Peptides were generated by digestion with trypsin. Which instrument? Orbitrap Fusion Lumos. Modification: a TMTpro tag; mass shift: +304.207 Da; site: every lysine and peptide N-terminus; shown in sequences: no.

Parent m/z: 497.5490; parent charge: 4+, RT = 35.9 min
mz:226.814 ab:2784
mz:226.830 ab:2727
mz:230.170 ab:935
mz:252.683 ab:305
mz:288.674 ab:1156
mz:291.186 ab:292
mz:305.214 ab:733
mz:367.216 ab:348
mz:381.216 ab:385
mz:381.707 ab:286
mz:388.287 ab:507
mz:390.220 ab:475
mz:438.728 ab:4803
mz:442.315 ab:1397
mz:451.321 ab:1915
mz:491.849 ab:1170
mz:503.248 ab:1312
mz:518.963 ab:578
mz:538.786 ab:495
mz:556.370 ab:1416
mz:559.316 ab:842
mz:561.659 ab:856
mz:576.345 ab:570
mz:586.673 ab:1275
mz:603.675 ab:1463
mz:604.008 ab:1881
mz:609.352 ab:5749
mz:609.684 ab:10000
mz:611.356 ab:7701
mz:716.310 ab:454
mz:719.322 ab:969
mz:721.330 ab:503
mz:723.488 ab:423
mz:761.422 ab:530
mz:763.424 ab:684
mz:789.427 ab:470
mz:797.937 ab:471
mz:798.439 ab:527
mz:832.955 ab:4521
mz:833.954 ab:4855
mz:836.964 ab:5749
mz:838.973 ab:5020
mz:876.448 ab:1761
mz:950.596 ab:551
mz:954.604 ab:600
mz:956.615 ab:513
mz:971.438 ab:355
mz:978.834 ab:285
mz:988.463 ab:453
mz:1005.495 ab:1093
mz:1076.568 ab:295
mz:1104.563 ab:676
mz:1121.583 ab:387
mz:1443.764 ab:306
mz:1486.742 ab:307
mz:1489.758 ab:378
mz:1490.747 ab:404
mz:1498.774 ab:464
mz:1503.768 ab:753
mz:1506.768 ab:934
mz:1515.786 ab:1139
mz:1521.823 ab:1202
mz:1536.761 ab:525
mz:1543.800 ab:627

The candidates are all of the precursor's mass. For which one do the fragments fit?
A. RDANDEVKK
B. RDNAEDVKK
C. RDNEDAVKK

Choice A, RDANDEVKK. Matches among the b and y ions: 13 for A, 10 for B and 8 for C.

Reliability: high, 99%
Assignments: 288.674 -> b2++, 305.214 -> cleaved tag, 381.216 -> b4++, 438.728 -> b5++, 442.315 -> y2++, 451.321 -> y1, 491.849 -> y3++, 503.248 -> b6++, 556.370 -> y4++, 559.316 -> b2-NH3, 576.345 -> b2, 761.422 -> b4, 876.448 -> b5, 988.463 -> b6-NH3, 1005.495 -> b6, 1076.568 -> a7, 1104.563 -> b7